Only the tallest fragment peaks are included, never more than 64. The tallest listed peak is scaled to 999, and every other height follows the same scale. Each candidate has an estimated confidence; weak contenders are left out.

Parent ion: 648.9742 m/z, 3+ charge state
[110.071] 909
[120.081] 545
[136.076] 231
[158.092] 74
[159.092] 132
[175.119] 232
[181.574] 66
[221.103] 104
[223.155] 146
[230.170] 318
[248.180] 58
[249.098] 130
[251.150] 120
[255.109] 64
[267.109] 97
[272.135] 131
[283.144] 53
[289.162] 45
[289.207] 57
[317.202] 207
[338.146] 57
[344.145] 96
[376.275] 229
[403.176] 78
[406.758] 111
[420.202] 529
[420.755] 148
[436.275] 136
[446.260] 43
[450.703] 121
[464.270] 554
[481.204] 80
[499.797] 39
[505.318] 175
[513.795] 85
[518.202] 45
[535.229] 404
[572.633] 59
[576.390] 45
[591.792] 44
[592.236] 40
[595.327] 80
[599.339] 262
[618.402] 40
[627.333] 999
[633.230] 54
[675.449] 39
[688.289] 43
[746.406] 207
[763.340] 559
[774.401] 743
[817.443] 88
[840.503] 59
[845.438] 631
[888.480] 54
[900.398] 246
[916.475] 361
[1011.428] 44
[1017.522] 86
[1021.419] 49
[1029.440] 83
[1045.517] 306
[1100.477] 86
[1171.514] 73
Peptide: [TMT6plex]-SFYFAAEHLDDMNR
Probability: 0.99
Calculated monoisotopic mass: 1943.9039 Da | Mass error: -1.6 ppm | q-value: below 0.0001 | Source protein: Connector enhancer of kinase suppressor of ras 2 (Cnksr2, Q80YA9) | Residues: 646-659 | Protein's organism: Mus musculus
Ions assigned:
| m/z | ion |
|---|---|
| 627.333 | b3 |
| 110.071 | H immonium |
| 774.401 | b4 |
| 845.438 | b5 |
| 763.340 | y6 |
| 464.270 | b2 |
| 120.081 | F immonium |
| 420.202 | y3 |
| 535.229 | y4 |
| 916.475 | b6 |
| 230.170 | intact tag |
| 1045.517 | b7 |
| 599.339 | a3 |
| 900.398 | y7 |
| 175.119 | y1 |
| 136.076 | Y immonium |
| 317.202 | b1 |
| 746.406 | a4 |
| 223.155 | HL-CO internal |
| 436.275 | a2 |
| 272.135 | y2-NH3 |
| 249.098 | EH-H2O internal |
| 450.703 | y7(2+) |
| 251.150 | HL internal |
| 267.109 | EH internal |
| 344.145 | LDD internal |
| 817.443 | a5 |
| 1017.522 | a7 |
| 1100.477 | y9 |
| 1029.440 | y8 |
| 481.204 | HLDD internal |
| 403.176 | y3-NH3 |
| 158.092 | y1-NH3 |
| 1171.514 | y10 |
| 338.146 | AEH internal |
| 289.207 | a1 |
| 633.230 | y5-NH3 |
| 888.480 | a6 |
| 289.162 | y2 |
| 518.202 | y4-NH3 |
| 1011.428 | y8-H2O |
| 591.792 | b8(2+) |
| 446.260 | b2-H2O |

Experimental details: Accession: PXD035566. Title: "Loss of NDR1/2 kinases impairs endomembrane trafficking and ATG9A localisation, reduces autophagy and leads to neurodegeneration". Sample organism: Mus musculus. Conditions of this sample: strain: C57BL/6J background; material: hippocampus; time: postnatal day 20; extract: total proteome (phospho-enrichment flow-through), high-pH reversed-phase fraction; tmt mix: 5 control and 5 Ndr1/2 double knockout hippocampi; fraction: high-pH fraction 4. Proteins were cut into peptides with trypsin. Which instrument and fragmentation? Orbitrap Eclipse and HCD.